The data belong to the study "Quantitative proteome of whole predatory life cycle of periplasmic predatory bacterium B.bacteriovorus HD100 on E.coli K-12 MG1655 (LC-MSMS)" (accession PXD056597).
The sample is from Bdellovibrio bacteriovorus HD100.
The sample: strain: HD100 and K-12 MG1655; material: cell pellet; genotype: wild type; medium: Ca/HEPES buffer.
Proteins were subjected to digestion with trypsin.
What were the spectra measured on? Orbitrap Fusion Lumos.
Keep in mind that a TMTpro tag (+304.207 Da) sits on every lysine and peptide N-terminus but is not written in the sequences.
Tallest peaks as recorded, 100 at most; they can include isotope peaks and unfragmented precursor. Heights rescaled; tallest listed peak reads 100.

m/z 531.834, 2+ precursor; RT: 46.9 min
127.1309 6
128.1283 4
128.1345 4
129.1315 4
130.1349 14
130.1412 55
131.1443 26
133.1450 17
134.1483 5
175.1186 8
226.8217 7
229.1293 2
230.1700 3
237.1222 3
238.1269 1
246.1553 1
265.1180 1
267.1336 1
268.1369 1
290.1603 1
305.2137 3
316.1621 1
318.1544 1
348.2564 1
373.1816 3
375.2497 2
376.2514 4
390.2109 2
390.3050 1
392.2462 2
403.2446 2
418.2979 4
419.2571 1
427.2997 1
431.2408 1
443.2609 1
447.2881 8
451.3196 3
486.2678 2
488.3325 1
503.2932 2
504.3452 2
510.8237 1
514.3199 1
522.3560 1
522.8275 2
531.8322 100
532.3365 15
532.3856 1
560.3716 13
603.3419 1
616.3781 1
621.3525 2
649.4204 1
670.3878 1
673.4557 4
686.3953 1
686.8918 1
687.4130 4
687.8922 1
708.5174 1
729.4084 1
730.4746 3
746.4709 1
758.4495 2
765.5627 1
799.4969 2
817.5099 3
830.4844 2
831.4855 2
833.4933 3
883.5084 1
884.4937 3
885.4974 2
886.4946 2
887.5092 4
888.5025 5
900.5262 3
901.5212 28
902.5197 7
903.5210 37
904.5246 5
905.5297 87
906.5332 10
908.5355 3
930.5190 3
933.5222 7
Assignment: AAIIGSAR
Match confidence: very high, 99%
Alternative assignments: nothing close
Modifications: only the fixed ones
Matched intensity: 55%
Bonds covered: 7 of 7
Assigned peaks: reporter at 127.13 | reporter at 128.13 | reporter at 128.13 | reporter at 129.13 | reporter at 130.13 | reporter at 130.14 | reporter at 131.14 | reporter at 133.15 | reporter at 134.15 | y1 at 175.12 | y2-NH3 at 229.13 | y2 at 246.16 | cleaved tag at 305.21 | y3-NH3 at 316.16 | a1 at 348.26 | y4-NH3 at 373.18 | b1 at 376.25 | y4 at 390.21 | b2 at 447.29 | y5-NH3 at 486.27 | y5 at 503.29 | prec-H2O++ at 522.83 | prec++ at 531.83 | prec++ iso1 at 532.34 | b3 at 560.37 | y6 at 616.38 | y7-NH3 at 670.39 | b4 at 673.46 | y7 at 687.41 | b5 at 730.47 | b6-H2O at 799.50 | b6 at 817.51